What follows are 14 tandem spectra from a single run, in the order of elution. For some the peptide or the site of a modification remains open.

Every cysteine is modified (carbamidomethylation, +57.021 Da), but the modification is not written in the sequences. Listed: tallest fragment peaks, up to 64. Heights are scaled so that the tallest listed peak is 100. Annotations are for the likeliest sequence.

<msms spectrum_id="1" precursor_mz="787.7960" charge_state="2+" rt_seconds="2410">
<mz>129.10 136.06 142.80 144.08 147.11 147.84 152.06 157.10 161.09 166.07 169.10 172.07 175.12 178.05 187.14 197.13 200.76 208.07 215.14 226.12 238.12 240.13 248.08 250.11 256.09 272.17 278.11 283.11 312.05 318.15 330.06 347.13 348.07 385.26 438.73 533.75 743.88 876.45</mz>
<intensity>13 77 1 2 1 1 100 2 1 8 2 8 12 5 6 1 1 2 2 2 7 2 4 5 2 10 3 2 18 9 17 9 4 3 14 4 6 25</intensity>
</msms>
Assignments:
175.12 y1
272.17 y2
278.11 b2
347.13 b3-H3PO4
385.26 y3
438.73 y7 2+
876.45 y7
Shortlist:
1. NYS(ph)SS(ph)PPCHLPR (0.60)
2. NYSS(ph)S(ph)PPCHLPR (0.20)
3. NYS(ph)S(ph)SPPCHLPR (0.15)
Same sequence; the site is what is uncertain.

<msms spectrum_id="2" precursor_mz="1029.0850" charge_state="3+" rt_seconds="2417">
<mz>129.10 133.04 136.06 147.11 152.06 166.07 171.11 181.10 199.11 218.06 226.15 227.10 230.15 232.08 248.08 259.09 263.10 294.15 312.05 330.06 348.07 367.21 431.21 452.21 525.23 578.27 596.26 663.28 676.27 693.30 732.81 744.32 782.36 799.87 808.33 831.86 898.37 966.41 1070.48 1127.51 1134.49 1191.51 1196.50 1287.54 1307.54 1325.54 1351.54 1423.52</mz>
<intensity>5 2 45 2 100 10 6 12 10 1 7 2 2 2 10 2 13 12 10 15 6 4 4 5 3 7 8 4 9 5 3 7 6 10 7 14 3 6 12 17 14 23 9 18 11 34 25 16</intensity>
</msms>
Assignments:
129.10 y1-H2O
133.04 immonium C(cam)
147.11 y1
226.15 b2
230.15 y2-CH4SO
367.21 y3-CH4SO
431.21 y3
452.21 b4-NH3
525.23 internal PENPS
578.27 y4
596.26 y10 2+
663.28 b12-H3PO4 2+
676.27 y11 2+
693.30 y5
732.81 y12 2+
744.32 y6-CH4SO
782.36 b7
799.87 y14-CH4SO 2+
808.33 y6
831.86 y14 2+
966.41 b9-H3PO4
1070.48 y9-CH4SO
1127.51 y10-CH4SO
1134.49 y9
1191.51 y10
1196.50 b11-H3PO4
1287.54 y11-CH4SO
1325.54 b12-H3PO4
1351.54 y11
1423.52 b12
Shortlist:
1. KPENPSES(ph)DTEEPTICGPTQDDFHM(ox)K (0.80)
2. KPENPSESDT(ph)EEPTICGPTQDDFHM(ox)K (0.10)
3. KPENPS(ph)ESDTEEPTICGPTQDDFHM(ox)K (0.05)
Same sequence; the site is what is uncertain.

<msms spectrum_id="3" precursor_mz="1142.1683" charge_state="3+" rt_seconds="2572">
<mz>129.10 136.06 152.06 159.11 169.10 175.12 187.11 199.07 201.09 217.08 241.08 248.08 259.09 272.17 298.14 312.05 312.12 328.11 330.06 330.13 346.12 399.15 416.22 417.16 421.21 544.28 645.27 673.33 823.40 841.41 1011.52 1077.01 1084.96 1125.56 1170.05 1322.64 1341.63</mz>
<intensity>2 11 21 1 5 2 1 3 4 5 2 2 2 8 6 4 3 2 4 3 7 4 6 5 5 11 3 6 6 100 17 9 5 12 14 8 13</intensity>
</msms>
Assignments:
159.11 a2
169.10 b2-H2O
175.12 y1
187.11 b2
199.07 internal SE-H2O
201.09 internal EA
217.08 internal SE
241.08 internal EE-H2O
259.09 internal EE
272.17 y2
298.14 b3-H2O
312.12 internal EEA-H2O
328.11 internal SEE-H2O
330.13 internal EEA
346.12 internal SEE
416.22 y4
417.16 internal SEEA
421.21 y8 2+
544.28 y5
645.27 b6
673.33 y6
823.40 y8-H2O
841.41 y8
1011.52 y10
1077.01 y21-H3PO4 2+
1125.56 y11
1170.05 y22-H3PO4 2+
1322.64 y13-H3PO4
1341.63 y25-H3PO4 2+
Shortlist:
1. VSEEAESQQWDTSKGDQVS(ph)QNGLPAEQGSPR (0.75)
2. VSEEAESQQWDTS(ph)KGDQVSQNGLPAEQGSPR (0.10)
3. VSEEAESQQWDT(ph)SKGDQVSQNGLPAEQGSPR (0.05)
Same sequence; the site is what is uncertain.

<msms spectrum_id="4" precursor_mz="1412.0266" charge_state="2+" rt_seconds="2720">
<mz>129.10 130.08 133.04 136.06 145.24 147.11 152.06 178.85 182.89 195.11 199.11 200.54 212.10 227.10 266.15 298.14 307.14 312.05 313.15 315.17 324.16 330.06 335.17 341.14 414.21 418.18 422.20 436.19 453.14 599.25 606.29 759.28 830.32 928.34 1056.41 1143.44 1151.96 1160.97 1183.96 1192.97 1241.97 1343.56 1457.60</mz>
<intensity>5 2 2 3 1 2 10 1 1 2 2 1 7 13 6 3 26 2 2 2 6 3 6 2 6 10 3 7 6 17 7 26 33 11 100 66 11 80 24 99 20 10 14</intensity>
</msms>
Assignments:
129.10 y1-H2O
130.08 y1-NH3
133.04 immonium C(cam)
147.11 y1
195.11 internal PP
199.11 internal PE-CO
212.10 b3
227.10 internal PE
266.15 internal PPA
298.14 internal PEA
307.14 y2
313.15 a4
315.17 internal NSL
324.16 internal PEP
341.14 b4
418.18 y3-H2O
436.19 y3
453.14 internal CYE
599.25 y4
606.29 b7
759.28 y5
830.32 y6
1056.41 y8
1143.44 y9
1192.97 y21-H3PO4 2+
1343.56 y11
1457.60 y12
Shortlist:
1. GGPEPPASS(ph)EM(ox)DDNSLSPEACYECK (0.55)
2. GGPEPPAS(ph)SEM(ox)DDNSLSPEACYECK (0.45)
Same sequence; the site is what is uncertain.

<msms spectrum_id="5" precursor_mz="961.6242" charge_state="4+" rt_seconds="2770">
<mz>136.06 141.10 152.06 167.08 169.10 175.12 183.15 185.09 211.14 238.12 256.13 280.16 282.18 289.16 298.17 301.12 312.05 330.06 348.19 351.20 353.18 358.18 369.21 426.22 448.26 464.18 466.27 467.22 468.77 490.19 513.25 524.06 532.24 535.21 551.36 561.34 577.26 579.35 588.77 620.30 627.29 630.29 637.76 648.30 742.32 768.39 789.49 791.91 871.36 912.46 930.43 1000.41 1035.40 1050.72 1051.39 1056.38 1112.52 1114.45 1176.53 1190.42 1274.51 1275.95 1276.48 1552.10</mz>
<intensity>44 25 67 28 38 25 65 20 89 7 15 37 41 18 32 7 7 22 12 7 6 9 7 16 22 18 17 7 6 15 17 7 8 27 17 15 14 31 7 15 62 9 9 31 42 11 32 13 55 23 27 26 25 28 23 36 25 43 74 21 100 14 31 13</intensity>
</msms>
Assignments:
175.12 y1
183.15 a2
211.14 b2
238.12 internal APS-H2O
256.13 internal APS
280.16 internal PSL-H2O
282.18 b3
289.16 y2
298.17 internal PSL
301.12 internal EGN
353.18 internal PAPS
358.18 internal PLM(ox)
369.21 internal APSL
426.22 y3
448.26 b5-H2O
466.27 b5
513.25 y4
551.36 a6
561.34 b6-H2O
579.35 b6
627.29 y5
742.32 y6
789.49 b8
871.36 y7
1000.41 y8
1114.45 y9
Shortlist:
1. LPAPSLPLM(ox)MEGNGNGHEHCS(ph)DCENEEDNSHNR (0.50)
2. LPAPSLPLMM(ox)EGNGNGHEHCS(ph)DCENEEDNSHNR (0.35)
Same sequence; the site is what is uncertain.

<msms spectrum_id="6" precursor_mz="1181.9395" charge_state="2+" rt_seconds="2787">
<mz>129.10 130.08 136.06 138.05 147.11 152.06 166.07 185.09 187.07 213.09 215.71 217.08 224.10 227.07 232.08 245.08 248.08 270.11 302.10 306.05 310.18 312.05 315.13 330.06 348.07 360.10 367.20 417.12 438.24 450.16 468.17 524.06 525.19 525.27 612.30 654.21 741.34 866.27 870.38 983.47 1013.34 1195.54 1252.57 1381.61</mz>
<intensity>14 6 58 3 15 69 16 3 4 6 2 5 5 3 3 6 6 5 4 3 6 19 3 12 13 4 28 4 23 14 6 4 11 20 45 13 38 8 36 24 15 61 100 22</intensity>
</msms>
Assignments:
129.10 y1-H2O
147.11 y1
185.09 internal PD-CO
187.07 internal GE
213.09 internal PD
217.08 a2
227.07 b2-H2O
245.08 b2
270.11 internal GPD
302.10 internal EDG
310.18 y2
360.10 b3
367.20 y3
417.12 b4
438.24 y4
525.27 y5
612.30 y6
741.34 y7
870.38 y8
983.47 y9
1013.34 b10-H3PO4
1195.54 y11
1252.57 y12
1381.61 y13
Shortlist:
1. DEDGES(ph)GPDEGPDLEESSAGYK (0.99)
Elemental formula: C92H136N23O48P

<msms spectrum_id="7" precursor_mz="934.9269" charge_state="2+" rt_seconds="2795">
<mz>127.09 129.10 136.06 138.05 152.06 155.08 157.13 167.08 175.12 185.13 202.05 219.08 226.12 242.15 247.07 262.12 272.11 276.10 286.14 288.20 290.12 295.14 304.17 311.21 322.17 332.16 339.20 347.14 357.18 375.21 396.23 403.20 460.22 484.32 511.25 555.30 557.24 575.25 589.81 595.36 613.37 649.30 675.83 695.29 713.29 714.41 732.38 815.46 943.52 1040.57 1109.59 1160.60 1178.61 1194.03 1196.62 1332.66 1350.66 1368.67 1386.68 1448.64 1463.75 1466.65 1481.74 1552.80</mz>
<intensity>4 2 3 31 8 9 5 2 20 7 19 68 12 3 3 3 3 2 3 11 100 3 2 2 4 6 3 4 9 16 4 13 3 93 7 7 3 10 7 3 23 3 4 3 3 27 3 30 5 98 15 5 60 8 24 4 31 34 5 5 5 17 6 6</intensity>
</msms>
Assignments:
155.08 b2-CH4SO
157.13 internal AL-CO
175.12 y1
185.13 internal AL
219.08 b2
226.12 b3-CH4SO
242.15 internal ALG
262.12 a3
272.11 b3-H2O
286.14 internal LGD
288.20 y2
290.12 b3
332.16 internal M(ox)AL
339.20 b4-CH4SO
357.18 internal ALGD
375.21 a4
396.23 b5-CH4SO
403.20 b4
460.22 b5
484.32 y4
511.25 b6-CH4SO
555.30 y10-H3PO4 2+
557.24 b6-H2O
575.25 b6
595.36 y5-H2O
613.37 y5
714.41 y6
815.46 y7
943.52 y8
1040.57 y9
1109.59 y10-H3PO4
1196.62 y11-H3PO4
1368.67 y13-H3PO4
1448.64 y13-H2O
1466.65 y13
1481.74 y14-H3PO4
1552.80 y15-H3PO4
Shortlist:
1. AM(ox)ALGDSS(ph)PQTTEPVLR (0.99)
Elemental formula: C74H126N21O31PS

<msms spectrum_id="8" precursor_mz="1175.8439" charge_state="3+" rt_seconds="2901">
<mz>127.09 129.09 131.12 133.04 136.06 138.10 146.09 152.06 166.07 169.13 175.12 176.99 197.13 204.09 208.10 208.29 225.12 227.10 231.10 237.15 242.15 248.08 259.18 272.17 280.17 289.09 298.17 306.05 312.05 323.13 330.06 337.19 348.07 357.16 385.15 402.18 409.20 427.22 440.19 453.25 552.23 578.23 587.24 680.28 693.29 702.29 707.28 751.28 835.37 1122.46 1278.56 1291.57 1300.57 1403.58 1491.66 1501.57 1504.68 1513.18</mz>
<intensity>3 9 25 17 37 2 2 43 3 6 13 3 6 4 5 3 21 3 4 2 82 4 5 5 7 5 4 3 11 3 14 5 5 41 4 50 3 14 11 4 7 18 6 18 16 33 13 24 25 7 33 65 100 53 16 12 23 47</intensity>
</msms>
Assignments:
133.04 immonium C(cam)
169.13 internal PV-CO
175.12 y1
197.13 internal PV
225.12 b2-NH3
227.10 internal EP
231.10 internal TE
242.15 b2
280.17 internal PVT-H2O
289.09 internal QC
298.17 internal PVT
357.16 internal CPV
385.15 b3-NH3
402.18 b3
427.22 internal PVTE
453.25 internal PGQGI
578.23 y4
702.29 y12-H3PO4 2+
707.28 y5
751.28 y12 2+
835.37 y6
1300.57 y24-H3PO4 2+
1403.58 y12-H3PO4
1501.57 y12
Shortlist:
1. LQCPVTEPGQGILENTGTEPGETS(ph)DKECNER (0.50)
2. LQCPVTEPGQGILENTGTEPGET(ph)SDKECNER (0.40)
Same sequence; the site is what is uncertain.

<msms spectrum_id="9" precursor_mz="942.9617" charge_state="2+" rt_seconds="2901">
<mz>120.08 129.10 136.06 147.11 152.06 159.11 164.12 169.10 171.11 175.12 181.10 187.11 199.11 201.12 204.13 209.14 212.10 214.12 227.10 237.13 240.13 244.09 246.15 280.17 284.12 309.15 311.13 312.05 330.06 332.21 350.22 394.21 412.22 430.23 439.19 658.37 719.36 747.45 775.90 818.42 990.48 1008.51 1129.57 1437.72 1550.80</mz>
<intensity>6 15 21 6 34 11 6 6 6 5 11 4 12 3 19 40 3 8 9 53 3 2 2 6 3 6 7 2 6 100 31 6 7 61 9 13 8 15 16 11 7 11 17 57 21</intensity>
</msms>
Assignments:
129.10 y1-H2O
147.11 y1
169.10 internal PA
187.11 y2-NH3
199.11 internal PE-CO
201.12 internal VT
204.13 y2
209.14 a2
227.10 internal PE
237.13 b2
284.12 internal APD
332.21 b3-H2O
350.22 b3
412.22 y4-H2O
430.23 y4
658.37 b7-H3PO4
719.36 y15-H3PO4 2+
775.90 y16-H3PO4 2+
818.42 y8
1129.57 y11
1437.72 y15-H3PO4
1550.80 y16-H3PO4
Shortlist:
1. HVLPAS(ph)APDVTSSLPEGK (0.90)
Elemental formula: C79H130N21O30P

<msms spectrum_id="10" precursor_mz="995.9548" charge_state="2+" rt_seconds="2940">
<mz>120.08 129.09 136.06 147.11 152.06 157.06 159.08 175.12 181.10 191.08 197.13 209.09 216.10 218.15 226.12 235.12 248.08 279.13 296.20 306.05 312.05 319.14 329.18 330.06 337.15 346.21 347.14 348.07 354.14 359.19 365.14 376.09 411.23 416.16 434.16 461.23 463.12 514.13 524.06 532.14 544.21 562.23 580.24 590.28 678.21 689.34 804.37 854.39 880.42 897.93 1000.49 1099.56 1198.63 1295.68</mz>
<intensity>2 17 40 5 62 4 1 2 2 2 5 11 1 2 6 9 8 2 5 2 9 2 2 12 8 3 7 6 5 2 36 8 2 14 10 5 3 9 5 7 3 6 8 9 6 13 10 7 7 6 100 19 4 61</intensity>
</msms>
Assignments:
147.11 y1
197.13 internal PV
209.09 b2-H2O
216.10 internal SQ
218.15 y2
226.12 internal QP
296.20 internal PVV
329.18 y3-NH3
346.21 y3
376.09 b3-H2O
411.23 internal VPVD
461.23 y4
463.12 b4-H2O
590.28 y5
678.21 b6-H2O
689.34 y6
804.37 y7
1000.49 y9
1099.56 y10
1198.63 y11
1295.68 y12
Shortlist:
1. EPS(ph)SSQPVVPVDVEDQAK (0.70)
2. EPSS(ph)SQPVVPVDVEDQAK (0.25)
Same sequence; the site is what is uncertain.

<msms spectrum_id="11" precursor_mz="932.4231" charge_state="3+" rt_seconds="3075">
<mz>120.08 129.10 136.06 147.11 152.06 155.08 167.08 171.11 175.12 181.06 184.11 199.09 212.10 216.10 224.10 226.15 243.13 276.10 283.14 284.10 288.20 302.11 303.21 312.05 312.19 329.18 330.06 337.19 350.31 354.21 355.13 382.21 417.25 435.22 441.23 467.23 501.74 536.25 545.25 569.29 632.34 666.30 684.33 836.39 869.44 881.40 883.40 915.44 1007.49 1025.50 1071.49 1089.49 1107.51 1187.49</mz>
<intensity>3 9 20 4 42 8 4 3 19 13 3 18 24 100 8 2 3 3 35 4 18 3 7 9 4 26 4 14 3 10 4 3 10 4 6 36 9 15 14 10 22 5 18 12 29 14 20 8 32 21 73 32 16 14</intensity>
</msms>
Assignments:
175.12 y1
216.10 b2
283.14 internal PNA
288.20 y2
312.19 internal LPT
329.18 b3
382.21 internal PNAV
417.25 y3
435.22 y8-CH4SO 2+
441.23 internal PTLE
467.23 y8 2+
501.74 y9-H3PO4 2+
545.25 y10-H3PO4 2+
569.29 internal PTLEQ
632.34 y5
836.39 y7
869.44 y8-CH4SO
915.44 y8-H2O
1089.49 y10-H3PO4
Shortlist:
1. SQLPTLEQDGGTPNAVSS(ph)PGM(ox)SQELR (0.85)
Elemental formula: C111H184N33O47PS

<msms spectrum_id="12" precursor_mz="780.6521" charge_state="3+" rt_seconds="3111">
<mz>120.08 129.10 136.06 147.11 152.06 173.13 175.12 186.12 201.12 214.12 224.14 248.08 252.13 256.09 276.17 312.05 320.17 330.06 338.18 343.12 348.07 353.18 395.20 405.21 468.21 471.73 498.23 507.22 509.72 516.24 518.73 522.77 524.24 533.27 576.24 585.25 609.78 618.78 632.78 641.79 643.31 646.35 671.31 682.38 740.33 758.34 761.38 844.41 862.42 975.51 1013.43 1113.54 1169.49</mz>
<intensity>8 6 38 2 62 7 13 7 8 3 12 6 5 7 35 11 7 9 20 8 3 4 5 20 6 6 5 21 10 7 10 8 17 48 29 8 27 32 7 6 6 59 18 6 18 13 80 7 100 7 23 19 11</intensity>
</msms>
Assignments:
120.08 immonium F
173.13 a2
175.12 y1
201.12 b2
276.17 y2
320.17 b3-H2O
338.18 b3
395.20 b4
405.21 y3
507.22 b10-H3PO4 2+
516.24 y4-NH3
522.77 y9-H3PO4 2+
524.24 b5
533.27 y4
643.31 a6
646.35 y5
671.31 b6
758.34 b7
761.38 y6
844.41 y7-H2O
862.42 y7
975.51 y8
1013.43 b10-H3PO4
Shortlist:
1. SLHGEFSAS(ph)DSS(ph)LTDIQETR (0.50)
2. SLHGEFSAS(ph)DS(ph)SLTDIQETR (0.30)
3. SLHGEFSASDS(ph)S(ph)LTDIQETR (0.10)
Same sequence; the site is what is uncertain.

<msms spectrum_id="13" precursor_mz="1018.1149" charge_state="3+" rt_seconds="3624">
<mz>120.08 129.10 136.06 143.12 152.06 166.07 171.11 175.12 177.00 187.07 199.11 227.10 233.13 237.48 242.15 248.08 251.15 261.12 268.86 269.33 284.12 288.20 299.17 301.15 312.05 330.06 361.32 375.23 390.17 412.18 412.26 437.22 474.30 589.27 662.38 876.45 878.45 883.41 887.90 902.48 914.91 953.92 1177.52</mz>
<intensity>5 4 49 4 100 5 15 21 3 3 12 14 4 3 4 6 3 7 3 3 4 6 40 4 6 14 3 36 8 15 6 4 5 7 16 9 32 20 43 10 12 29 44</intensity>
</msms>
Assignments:
143.12 a2
171.11 b2
175.12 y1
187.07 internal EG
199.11 internal TP
227.10 internal EP
233.13 internal PY-CO
242.15 internal IQ
261.12 internal PY
284.12 internal PEG
288.20 y2
299.17 b3
375.23 y3
390.17 internal PYE
412.18 internal PEGQ
412.26 b4
474.30 y4
589.27 y11-H3PO4 2+
662.38 y6
878.45 y8
887.90 y17-H3PO4 2+
1177.52 y11-H3PO4
Shortlist:
1. GIQLYDTPYEPEGQSVDS(ph)DSESTVSLR (0.90)
Elemental formula: C126H195N32O54P

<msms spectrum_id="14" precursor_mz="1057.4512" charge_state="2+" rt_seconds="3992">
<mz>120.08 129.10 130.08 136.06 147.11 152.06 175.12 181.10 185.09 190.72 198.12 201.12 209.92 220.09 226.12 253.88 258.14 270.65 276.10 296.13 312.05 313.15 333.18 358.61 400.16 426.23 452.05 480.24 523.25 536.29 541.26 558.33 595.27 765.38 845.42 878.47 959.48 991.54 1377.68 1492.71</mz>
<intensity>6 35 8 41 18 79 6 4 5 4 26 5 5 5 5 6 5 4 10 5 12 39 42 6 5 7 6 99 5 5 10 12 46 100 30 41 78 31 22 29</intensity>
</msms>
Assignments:
120.08 immonium F
129.10 y1-H2O
130.08 y1-NH3
147.11 y1
201.12 a2
258.14 y2-H2O
333.18 y3
426.23 b4-H3PO4
480.24 y4
541.26 b5-H3PO4
595.27 y5
765.38 y7
878.47 y8
991.54 y9
1377.68 y13-H3PO4
1492.71 y14-H3PO4
Shortlist:
1. IDS(ph)KDS(ph)TSELLGLDFGEK (0.40)
2. IDS(ph)KDSTS(ph)ELLGLDFGEK (0.40)
3. IDS(ph)KDST(ph)SELLGLDFGEK (0.15)
Same sequence; the site is what is uncertain.

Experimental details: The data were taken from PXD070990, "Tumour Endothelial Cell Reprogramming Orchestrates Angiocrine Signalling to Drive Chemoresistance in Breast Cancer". Species sampled: Mus musculus. Recorded for this sample: strain: MMTV-PyMT tumour-derived cancer cells; material: cultured tumour epithelial cells; time: 2 days; extract: phosphopeptides (TiO2 enrichment). The digest was prepared with trypsin. Instrument used: Q Exactive.